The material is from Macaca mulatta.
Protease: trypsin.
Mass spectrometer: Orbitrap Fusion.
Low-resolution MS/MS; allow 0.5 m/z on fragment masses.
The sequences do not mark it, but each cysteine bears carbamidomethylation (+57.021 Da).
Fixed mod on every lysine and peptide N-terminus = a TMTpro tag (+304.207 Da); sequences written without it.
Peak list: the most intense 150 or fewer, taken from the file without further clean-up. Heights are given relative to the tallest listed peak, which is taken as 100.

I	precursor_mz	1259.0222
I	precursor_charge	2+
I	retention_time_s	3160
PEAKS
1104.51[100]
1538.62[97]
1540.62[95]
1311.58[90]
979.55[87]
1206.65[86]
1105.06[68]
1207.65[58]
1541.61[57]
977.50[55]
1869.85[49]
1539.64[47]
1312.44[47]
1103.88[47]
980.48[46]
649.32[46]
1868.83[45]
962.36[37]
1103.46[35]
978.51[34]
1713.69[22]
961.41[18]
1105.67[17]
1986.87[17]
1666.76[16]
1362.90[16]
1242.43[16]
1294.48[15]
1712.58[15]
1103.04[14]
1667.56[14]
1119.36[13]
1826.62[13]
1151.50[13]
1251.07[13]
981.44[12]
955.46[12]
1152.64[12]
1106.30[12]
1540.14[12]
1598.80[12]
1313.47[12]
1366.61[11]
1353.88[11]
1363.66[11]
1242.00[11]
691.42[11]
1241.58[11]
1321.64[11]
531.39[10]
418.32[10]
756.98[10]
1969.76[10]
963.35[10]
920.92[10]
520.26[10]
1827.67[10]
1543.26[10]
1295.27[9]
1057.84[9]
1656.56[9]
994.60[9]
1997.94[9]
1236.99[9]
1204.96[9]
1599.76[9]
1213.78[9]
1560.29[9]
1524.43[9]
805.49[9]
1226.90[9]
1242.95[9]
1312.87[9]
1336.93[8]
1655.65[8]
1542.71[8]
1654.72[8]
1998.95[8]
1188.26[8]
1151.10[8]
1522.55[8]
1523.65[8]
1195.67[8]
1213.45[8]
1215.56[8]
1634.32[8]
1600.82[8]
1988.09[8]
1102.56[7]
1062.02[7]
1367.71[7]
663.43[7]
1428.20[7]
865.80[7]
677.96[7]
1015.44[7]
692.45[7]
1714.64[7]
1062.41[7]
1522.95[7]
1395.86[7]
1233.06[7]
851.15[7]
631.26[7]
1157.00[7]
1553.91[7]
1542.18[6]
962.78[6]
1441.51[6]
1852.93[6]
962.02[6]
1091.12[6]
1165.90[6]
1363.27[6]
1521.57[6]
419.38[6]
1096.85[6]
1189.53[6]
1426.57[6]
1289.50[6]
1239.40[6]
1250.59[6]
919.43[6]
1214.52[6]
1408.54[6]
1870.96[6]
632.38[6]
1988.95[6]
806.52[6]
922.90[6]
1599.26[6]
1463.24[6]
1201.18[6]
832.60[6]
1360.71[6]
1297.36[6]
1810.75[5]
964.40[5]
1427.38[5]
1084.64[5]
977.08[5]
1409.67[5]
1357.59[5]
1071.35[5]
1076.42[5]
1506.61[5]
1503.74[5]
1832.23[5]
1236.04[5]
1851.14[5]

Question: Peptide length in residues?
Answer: Its length is 19 residues.

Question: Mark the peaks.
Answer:
418.32	b1+
520.26	y4+
531.39	b2+
631.26	y5-H2O+
649.32	y5+
663.43	a3+
691.42	b3+
805.49	b4+
806.52	b4+ M+1
961.41	y8-H2O+
977.50	b6+
978.51	b6+ M+1
979.55	y8+
980.48	y8+ M+1
1076.42	y9-H2O+
1151.50	y10+
1189.53	b8-NH3+
1206.65	b8+
1207.65	b8+ M+1
1294.48	y11-NH3+
1311.58	y11+
1312.44	y11+ M+1
1366.61	b9+
1367.71	b9+ M+1
1408.54	y12-H2O+
1409.67	y12-H2O+ M+1
1426.57	y12+
1427.38	y12+ M+1
1522.55	y13-H2O+
1538.62	b11+
1539.64	b11+ M+1
1540.62	y13+
1541.61	y13+ M+1
1655.65	y14+
1656.56	y14+ M+1
1666.76	b12+
1712.58	y15+
1826.62	y16+
1827.67	y16+ M+1
1868.83	b14+
1869.85	b14+ M+1
1986.87	y17+
1997.94	b15+
1998.95	b15+ M+1

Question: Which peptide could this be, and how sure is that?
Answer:
1. LLCNGDNDCGDQSDEANCR 0.99

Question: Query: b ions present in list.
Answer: b1, b2, b3, b4, b6, b8, b9, b11, b12, b14 and b15.

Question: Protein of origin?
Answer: Complement component C8 beta chain (EGK_00817, G7MH97), residues 138 to 156; it is shared, with other genes numbering 1.

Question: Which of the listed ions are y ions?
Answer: y4, y5, y8, y10, y11, y12, y13, y14, y15, y16 and y17.